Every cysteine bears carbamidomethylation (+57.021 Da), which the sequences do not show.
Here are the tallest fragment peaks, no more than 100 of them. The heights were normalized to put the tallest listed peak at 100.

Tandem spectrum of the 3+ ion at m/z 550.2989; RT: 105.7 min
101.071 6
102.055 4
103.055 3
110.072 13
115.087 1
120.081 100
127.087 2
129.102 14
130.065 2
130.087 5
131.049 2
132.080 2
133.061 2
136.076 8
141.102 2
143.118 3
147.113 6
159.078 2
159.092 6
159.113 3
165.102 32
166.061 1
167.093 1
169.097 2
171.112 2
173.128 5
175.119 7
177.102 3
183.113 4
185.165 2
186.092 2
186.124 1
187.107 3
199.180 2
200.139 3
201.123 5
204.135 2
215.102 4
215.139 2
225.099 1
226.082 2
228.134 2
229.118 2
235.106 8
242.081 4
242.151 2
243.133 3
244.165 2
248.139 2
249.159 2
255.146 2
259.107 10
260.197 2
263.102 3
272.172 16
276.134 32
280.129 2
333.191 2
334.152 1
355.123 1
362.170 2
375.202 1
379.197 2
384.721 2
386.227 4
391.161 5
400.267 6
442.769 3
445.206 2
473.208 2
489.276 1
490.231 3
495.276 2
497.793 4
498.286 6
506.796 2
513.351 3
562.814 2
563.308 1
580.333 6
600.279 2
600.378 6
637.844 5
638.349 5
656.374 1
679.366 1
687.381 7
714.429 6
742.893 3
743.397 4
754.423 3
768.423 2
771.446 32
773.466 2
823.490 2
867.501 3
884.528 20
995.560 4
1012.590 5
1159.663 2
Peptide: FQVDFQLGNSLKPR, confident
PTMs: none
Chemical formula: C75H117N21O21
Theoretical neutral mass: 1647.8733 Da
Bond coverage: 12 of 13
From protein: Galectin-8 (Lgals8, Q9JL15)
Position in protein: 45-58
Species: Mus musculus
Precursor neutral mass: 1647.875 Da
Stretches of unproven order: F1-Q2
Labelled peaks:
mz,ion
175.119,y1
272.172,y2
400.267,y3
513.351,y4
600.378,y5
714.429,y6
771.446,y7
386.227,y7++
884.528,y8
442.769,y8++
1012.590,y9
506.796,y9++
1159.663,y10
580.333,y10++
637.844,y11++
687.381,y12++
276.134,b2
375.202,b3
490.231,b4
255.146,y2-NH3
754.423,y7-NH3
867.501,y8-NH3
995.560,y9-NH3
497.793,y9-H2O++
498.286,y9-NH3++
742.893,y13-NH3++
259.107,b2-NH3
473.208,b4-NH3
248.139,a2
143.118,internal LG-CO
171.112,internal LG
173.128,internal SL-CO
183.113,internal SL-H2O
187.107,internal VD-CO
200.139,internal QV-CO
201.123,internal SL
215.102,internal VD
228.134,internal QV
235.106,internal DF-CO
242.151,internal QL
263.102,internal DF
362.170,internal VDF
391.161,internal DFQ
101.071,immonium Q
120.081,immonium F
638.349,y11++ isotope
743.397,y13-NH3++ isotope

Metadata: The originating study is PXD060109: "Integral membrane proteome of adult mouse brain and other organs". The sample is from Mus musculus. The sample: genotype: wild type; material: bladder; extract: integral membrane fraction (carbonate-extracted); time: adult. The digest was prepared with trypsin.